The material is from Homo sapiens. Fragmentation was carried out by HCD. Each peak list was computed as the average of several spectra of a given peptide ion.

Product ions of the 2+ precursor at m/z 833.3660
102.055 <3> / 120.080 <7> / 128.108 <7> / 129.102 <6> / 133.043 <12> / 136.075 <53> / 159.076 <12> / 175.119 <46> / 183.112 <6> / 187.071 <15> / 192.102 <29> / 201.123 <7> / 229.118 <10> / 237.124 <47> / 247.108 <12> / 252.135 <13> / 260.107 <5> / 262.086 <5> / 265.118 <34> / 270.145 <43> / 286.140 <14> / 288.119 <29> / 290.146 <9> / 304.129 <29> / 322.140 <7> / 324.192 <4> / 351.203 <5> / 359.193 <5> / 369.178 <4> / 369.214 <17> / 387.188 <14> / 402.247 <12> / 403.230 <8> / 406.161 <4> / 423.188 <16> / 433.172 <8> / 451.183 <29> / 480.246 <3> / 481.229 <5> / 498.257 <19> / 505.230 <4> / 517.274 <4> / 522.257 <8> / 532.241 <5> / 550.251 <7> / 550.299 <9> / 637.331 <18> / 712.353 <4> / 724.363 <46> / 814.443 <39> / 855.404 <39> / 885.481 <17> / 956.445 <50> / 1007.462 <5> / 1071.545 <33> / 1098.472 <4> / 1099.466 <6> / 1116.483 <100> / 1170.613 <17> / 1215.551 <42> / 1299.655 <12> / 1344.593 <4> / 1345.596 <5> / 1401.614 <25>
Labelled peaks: Imm-E (102.055); Imm-F (120.080); Imm-C(cam) (133.043); Imm-Y (136.075); internal-TG (159.076); y(1) (175.119); internal-GE (187.071); internal-EV-CO (201.123); internal-EV (229.118); a(2) (237.124); b(2)-H2O (247.108); internal-VC(cam) (260.107); internal-C(cam)T (262.086); b(2) (265.118); internal-GEV (286.140); internal-TGE (288.119); y(2) (290.146); b(3)-H2O (304.129); b(3) (322.140); internal-TGEV (387.188); y(3) (403.230); a(4) (423.188); b(4)-H2O (433.172); b(4) (451.183); a(5) (522.257); b(5)-H2O (532.241); b(5) (550.251); y(4) (550.299); y(5) (637.331); y(6) (724.363); y(7) (855.404); y(8) (956.445); y(9)-H2O (1098.472); y(9) (1116.483); y(10) (1215.551); y(11) (1344.593); y(11)+i (1345.596); y(12) (1401.614)
Proposed peptide: YTGEVC(cam)TMSSFLDR
Probability correct: 99%
Modifications: carbamidomethylation on C6 | Molecular formula: C70H108N18O25S2 | Calculated monoisotopic mass: 1664.7174 Da | Intensity explained: 71% | From protein: Desmoglein-4 (DSG4, Q86SJ6)